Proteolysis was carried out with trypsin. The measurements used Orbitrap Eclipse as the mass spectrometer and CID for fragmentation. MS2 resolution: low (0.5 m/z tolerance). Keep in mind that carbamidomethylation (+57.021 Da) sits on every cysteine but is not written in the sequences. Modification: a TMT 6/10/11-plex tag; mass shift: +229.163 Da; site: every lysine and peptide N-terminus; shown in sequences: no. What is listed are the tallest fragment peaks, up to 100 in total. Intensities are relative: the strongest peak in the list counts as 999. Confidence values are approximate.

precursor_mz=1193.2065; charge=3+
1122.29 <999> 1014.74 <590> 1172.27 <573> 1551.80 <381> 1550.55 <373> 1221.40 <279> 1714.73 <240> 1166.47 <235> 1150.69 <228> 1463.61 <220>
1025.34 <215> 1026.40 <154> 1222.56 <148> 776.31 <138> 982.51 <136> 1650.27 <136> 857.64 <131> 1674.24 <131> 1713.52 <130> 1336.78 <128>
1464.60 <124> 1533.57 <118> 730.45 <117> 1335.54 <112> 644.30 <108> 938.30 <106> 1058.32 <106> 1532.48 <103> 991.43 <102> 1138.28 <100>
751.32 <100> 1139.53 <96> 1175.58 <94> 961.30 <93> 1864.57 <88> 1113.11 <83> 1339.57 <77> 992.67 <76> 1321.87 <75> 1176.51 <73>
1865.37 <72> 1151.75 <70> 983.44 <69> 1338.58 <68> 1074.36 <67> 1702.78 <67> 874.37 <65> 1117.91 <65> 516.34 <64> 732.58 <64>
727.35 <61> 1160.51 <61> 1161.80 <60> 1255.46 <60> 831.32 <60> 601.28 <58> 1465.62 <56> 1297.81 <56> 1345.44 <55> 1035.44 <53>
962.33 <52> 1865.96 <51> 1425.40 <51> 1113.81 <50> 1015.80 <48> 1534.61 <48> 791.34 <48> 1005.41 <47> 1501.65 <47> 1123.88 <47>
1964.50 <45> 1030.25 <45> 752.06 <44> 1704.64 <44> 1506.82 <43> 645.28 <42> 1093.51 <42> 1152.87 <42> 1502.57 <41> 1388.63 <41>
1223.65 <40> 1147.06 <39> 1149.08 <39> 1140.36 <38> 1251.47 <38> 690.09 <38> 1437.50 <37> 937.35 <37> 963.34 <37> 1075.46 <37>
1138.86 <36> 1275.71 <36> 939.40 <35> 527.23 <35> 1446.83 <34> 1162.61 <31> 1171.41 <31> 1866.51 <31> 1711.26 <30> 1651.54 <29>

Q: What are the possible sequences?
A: EELETCMVNQSPGCPDYSILSFM[Oxidation]GAFHGR
Confidence in the match: 99%

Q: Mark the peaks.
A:
- y4, 516.34
- y6, 644.30
- y7, 791.34
- y8, 938.30
- y9, 1025.34
- y10, 1138.28
- y11, 1251.47
- y12, 1338.58
- y13, 1501.65
- y13^2, 751.32
- y15, 1713.52
- y15^2, 857.64
- y16^2, 937.35
- y18^2, 1014.74
- y19^2, 1058.32
- b3, 601.28
- b4, 730.45
- b5, 831.32
- b6, 991.43
- b8, 1221.40
- b9, 1335.54
- b10, 1463.61
- b11, 1550.55
- b13, 1704.64
- b14, 1864.57
- y20-H2O^2, 1113.11
- b11-H2O, 1532.48
- b11-NH3, 1533.57
- b7 or y20^2, 1122.29
- y6 iso1, 645.28
- y8 iso1, 939.40
- y9 iso1, 1026.40
- b8 iso1, 1222.56
- b10 iso1, 1464.60
- y13 iso1, 1502.57
- b11-NH3 iso1, 1534.61

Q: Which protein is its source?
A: 4-aminobutyrate aminotransferase, mitochondrial (Abat, P61922), residues 192 to 220.

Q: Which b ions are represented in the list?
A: b3, b4, b5, b6, b8, b9, b10, b11, b13 and b14.